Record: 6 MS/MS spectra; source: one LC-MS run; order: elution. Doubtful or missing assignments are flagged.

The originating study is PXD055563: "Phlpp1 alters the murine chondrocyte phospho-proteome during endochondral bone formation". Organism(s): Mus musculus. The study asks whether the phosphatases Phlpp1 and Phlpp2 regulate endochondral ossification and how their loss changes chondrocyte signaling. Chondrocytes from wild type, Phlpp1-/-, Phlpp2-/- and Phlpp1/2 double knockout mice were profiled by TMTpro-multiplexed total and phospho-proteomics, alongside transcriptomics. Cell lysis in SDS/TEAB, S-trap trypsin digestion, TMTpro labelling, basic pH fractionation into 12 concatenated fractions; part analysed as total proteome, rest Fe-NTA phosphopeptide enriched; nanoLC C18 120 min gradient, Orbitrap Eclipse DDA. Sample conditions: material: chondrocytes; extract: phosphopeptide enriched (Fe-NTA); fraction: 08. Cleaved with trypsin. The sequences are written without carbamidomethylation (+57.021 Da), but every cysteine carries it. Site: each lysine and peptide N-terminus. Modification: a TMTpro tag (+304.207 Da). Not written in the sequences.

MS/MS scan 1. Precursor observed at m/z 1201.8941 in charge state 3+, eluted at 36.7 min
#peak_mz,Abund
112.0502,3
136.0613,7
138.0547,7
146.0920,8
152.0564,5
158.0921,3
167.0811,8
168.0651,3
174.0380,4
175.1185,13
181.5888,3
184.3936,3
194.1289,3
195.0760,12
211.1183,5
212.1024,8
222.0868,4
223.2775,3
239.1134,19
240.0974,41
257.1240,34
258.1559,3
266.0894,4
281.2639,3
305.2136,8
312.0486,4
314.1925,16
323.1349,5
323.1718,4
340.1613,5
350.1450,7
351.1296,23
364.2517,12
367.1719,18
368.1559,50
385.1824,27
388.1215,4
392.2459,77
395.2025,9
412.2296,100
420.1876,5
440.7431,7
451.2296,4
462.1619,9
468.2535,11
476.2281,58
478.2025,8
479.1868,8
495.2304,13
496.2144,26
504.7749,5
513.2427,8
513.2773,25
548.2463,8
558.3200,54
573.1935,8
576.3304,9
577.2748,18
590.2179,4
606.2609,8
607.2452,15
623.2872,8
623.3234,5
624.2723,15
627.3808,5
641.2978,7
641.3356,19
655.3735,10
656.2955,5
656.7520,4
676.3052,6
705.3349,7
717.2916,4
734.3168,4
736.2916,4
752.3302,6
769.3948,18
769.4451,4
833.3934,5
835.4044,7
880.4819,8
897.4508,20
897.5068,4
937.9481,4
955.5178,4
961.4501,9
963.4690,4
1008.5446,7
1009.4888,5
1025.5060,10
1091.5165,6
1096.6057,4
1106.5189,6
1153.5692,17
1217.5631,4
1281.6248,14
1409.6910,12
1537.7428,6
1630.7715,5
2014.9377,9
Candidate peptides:
#1 SPS[Phospho]PPQQQQQQQQQQQQQQQQQTPGM[Oxidation]R - 90%
Calculated mass: 3602.6606 Da
Source protein: Rho GTPase-activating protein 17 (Arhgap17, Q3UIA2)
Order not shown by the fragments: P2-S3, P4-Q7, P24-M26
Fragment annotation:
175.1185	y1
476.2281	y4
577.2748	y5
705.3349	y6
833.3934	y7
961.4501	y8
1217.5631	y10
392.2459	b1
656.2955	b3
1106.5189	b7
158.0921	y1-NH3
258.1559	y2-CH4SO
412.2296	y4-CH4SO
513.2773	y5-CH4SO
641.3356	y6-CH4SO
769.3948	y7-CH4SO
897.4508	y8-CH4SO
1025.5060	y9-CH4SO
1153.5692	y10-CH4SO
1281.6248	y11-CH4SO
1409.6910	y12-CH4SO
1537.7428	y13-CH4SO
558.3200	b3-H3PO4
655.3735	b4-H3PO4
880.4819	b6-H3PO4
1008.5446	b7-H3PO4
364.2517	a1
323.1718	internal PPQ
385.1824	internal QQQ
451.2296	internal PPQQ
513.2427	internal QQQQ
305.2136	intact tag

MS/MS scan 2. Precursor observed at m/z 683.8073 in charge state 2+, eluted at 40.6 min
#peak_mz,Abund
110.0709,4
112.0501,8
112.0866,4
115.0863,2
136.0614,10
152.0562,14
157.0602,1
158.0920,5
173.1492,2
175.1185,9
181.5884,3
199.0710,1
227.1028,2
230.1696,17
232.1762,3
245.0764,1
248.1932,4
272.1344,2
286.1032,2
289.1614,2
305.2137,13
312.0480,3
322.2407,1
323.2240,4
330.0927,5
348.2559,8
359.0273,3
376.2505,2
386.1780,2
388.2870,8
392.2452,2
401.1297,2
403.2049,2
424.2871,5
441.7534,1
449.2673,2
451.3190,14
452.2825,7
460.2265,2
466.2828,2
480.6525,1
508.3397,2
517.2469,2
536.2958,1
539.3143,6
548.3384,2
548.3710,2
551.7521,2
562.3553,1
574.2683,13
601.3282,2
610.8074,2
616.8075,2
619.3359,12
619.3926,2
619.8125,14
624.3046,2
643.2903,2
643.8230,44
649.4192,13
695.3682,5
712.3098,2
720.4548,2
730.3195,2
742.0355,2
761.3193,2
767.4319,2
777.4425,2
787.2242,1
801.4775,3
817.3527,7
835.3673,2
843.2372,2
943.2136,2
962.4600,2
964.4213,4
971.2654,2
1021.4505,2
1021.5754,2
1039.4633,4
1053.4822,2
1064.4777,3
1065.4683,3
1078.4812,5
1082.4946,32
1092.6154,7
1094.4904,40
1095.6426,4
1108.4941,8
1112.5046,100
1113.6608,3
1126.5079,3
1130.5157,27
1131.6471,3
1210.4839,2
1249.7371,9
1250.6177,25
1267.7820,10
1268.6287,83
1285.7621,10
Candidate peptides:
#1 FSSS[Phospho]GGGGGGGR - 70%
#2 FSS[Phospho]SGGGGGGGR - 20%
The site of the modification is ambiguous.
Source protein: Keratin, type I cytoskeletal 9 (KRT9, P35527)
Fragment annotation for the first candidate:
175.1185	y1
289.1614	y3
403.2049	y5
460.2265	y6
517.2469	y7
574.2683	y8
452.2825	b1
539.3143	b2
158.0920	y1-NH3
272.1344	y3-NH3
386.1780	y5-NH3
643.2903	y9-H3PO4
730.3195	y10-H3PO4
817.3527	y11-H3PO4
695.3682	b4-H3PO4
424.2871	a1
112.0866	imm R-NH3
305.2137	intact tag

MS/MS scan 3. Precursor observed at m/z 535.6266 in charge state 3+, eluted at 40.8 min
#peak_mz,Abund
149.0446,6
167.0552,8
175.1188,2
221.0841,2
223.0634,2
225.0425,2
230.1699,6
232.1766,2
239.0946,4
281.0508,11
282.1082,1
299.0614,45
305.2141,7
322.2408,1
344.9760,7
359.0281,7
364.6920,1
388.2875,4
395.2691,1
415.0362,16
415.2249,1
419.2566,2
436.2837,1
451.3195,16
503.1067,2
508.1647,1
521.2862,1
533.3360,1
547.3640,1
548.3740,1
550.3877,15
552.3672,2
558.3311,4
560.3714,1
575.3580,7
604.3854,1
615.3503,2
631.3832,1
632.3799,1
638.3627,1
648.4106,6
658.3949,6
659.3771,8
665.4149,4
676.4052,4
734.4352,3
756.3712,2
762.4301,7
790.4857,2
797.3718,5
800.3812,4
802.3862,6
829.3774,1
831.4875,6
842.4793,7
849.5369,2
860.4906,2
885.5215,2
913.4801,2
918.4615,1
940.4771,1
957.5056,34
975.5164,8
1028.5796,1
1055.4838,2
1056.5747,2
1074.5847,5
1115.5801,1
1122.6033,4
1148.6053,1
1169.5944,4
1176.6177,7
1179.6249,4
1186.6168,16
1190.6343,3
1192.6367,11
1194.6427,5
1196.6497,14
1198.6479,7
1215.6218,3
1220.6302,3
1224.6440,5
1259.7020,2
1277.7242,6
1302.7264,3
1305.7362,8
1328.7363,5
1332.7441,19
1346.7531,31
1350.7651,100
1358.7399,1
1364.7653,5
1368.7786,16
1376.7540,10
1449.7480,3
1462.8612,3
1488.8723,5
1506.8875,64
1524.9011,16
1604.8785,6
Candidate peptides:
#1 NRTPS[Phospho]DVK - 95%
Calculated mass: 1603.8580 Da
Order not shown by the fragments: P4-S5
Fragment annotation:
451.3195	y1
550.3877	y2
665.4149	y3
1186.6168	y7
419.2566	b1
575.3580	b2
676.4052	b3
1055.4838	b6
734.4352	y4-H3PO4
831.4875	y5-H3PO4
1169.5944	y7-NH3
558.3311	b2-NH3
658.3949	b3-H2O
659.3771	b3-NH3
842.4793	b5-H3PO4
957.5056	b6-H3PO4
1056.5747	b7-H3PO4
547.3640	a2
648.4106	a3
305.2141	intact tag

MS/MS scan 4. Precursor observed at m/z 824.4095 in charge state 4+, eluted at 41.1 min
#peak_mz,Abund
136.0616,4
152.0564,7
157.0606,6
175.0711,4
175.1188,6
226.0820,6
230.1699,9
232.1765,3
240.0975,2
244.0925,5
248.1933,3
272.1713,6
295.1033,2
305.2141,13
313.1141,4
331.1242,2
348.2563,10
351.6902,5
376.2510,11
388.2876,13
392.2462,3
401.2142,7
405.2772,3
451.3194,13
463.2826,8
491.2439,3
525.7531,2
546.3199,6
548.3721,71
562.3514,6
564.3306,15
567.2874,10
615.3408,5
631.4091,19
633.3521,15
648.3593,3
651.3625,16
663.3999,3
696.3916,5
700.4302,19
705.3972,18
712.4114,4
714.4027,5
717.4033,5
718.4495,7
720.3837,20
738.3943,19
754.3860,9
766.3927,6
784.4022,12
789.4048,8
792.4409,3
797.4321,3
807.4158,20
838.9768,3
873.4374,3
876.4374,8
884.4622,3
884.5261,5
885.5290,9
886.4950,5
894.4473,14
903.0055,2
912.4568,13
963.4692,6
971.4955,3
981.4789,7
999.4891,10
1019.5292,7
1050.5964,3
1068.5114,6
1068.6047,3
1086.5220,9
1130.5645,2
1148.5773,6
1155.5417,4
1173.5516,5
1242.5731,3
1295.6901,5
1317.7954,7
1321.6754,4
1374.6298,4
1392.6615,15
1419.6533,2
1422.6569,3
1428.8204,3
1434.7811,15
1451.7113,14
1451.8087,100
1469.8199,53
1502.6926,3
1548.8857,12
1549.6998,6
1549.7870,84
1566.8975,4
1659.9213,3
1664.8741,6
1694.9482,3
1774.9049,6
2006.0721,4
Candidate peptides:
#1 ASTSSSSSSSSNQQTEKEGST[Phospho]PK - 95%
Calculated mass: 3293.6082 Da
Source protein: Ubiquitin-conjugating enzyme E2 E1 (Ube2e1, P52482)
Order not shown by the fragments: S11-N12, T15-E16, K17-E18, G19-T21
Fragment annotation:
451.3194	y1
548.3721	y2
873.4374	y5
1434.7811	y7
1664.8741	y9
1148.5773	y15++
376.2510	b1
463.2826	b2
564.3306	b3
651.3625	b4
738.3943	b5
912.4568	b7
999.4891	b8
1086.5220	b9
1173.5516	b10
1374.6298	b12
1502.6926	b13
1422.6569	b22++
631.4091	y3-H3PO4
1566.8975	y9-H3PO4
1694.9482	y10-H3PO4
546.3199	b3-H2O
633.3521	b4-H2O
720.3837	b5-H2O
807.4158	b6-H2O
894.4473	b7-H2O
981.4789	b8-H2O
1068.5114	b9-H2O
1155.5417	b10-H2O
1242.5731	b11-H2O
348.2563	a1
884.4622	a7
971.4955	a8
663.3999	internal TEK
792.4409	internal TEKE
305.2141	intact tag

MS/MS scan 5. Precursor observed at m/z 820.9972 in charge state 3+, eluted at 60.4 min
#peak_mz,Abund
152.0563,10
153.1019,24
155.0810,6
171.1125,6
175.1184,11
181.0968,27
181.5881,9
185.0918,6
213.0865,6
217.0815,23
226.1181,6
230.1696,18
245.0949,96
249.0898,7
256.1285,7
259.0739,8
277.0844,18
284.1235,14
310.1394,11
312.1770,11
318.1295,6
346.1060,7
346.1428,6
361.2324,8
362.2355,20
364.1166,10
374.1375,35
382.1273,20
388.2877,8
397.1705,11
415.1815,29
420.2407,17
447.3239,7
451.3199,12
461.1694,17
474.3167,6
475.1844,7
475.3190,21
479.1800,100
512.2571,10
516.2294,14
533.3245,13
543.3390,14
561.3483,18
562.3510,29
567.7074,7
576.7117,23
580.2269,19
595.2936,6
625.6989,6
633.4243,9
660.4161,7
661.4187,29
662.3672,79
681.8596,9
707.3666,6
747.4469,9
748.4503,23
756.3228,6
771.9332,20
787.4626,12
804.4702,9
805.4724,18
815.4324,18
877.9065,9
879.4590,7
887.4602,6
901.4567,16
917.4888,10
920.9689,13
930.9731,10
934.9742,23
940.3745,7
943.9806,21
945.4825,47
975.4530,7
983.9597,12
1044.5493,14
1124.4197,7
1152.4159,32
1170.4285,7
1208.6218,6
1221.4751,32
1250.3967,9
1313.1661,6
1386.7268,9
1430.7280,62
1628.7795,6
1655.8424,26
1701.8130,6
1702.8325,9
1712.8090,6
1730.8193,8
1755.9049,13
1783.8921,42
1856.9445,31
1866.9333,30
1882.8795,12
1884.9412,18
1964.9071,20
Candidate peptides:
#1 DLEPGEVPS[Phospho]DS[Phospho]DEDAEHR - 90%
Calculated mass: 2459.9692 Da
Source protein: Msx2-interacting protein (Spen, Q62504)
Order not shown by the fragments: P4-E6, P8-D12, E13-D14, A15-E16
Fragment annotation:
175.1184	y1
312.1770	y2
512.2571	y4
756.3228	y6
420.2407	b1
533.3245	b2
662.3672	b3
945.4825	b6
1044.5493	b7
940.3745	y8-H3PO4
917.4888	a6

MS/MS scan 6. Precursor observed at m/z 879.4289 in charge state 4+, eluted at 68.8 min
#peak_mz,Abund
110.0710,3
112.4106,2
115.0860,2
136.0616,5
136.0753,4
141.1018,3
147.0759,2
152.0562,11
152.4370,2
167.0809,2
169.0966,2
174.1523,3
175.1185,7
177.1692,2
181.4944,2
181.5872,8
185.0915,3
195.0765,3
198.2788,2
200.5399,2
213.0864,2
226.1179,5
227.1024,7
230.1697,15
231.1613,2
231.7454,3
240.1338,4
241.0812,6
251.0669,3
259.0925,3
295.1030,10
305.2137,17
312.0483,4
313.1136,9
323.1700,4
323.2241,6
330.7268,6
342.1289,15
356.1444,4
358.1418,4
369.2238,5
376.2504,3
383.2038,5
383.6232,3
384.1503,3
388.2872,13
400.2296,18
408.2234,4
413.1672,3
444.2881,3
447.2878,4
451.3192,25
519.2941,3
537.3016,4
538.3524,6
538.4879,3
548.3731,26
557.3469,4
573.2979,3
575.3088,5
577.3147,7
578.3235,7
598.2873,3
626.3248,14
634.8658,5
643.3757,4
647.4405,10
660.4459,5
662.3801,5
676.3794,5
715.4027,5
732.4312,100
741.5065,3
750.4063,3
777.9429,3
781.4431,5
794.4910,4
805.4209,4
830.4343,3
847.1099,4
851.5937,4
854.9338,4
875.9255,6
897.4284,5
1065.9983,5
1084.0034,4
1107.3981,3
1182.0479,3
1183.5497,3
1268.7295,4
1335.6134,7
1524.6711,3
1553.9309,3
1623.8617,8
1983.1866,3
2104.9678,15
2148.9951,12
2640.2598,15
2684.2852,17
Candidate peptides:
#1 RVGDPPQTLPEEPMEVQGAERTS[Phospho]PEPQR - 80%
#2 RVGDPPQTLPEEPMEVQGAERT[Phospho]SPEPQR - 10%
The site of the modification is ambiguous.
Source protein: Large proline-rich protein BAG6 (Bag6, Q9Z1R2)
Fragment annotation for the first candidate:
175.1185	y1
400.2296	y3
626.3248	y5
231.1613	b1++
732.4312	b4
578.3235	b8++
1268.7295	b9
634.8658	b9++
1623.8617	b12
383.2038	y3-NH3
897.4284	y16-H3PO4++
2148.9951	y19-H3PO4
715.4027	b4-NH3
854.9338	precursor-H3PO4++++
323.1700	internal PPQ
356.1444	internal PEE
358.1418	internal EPM
537.3016	internal PPQTL
305.2137	intact tag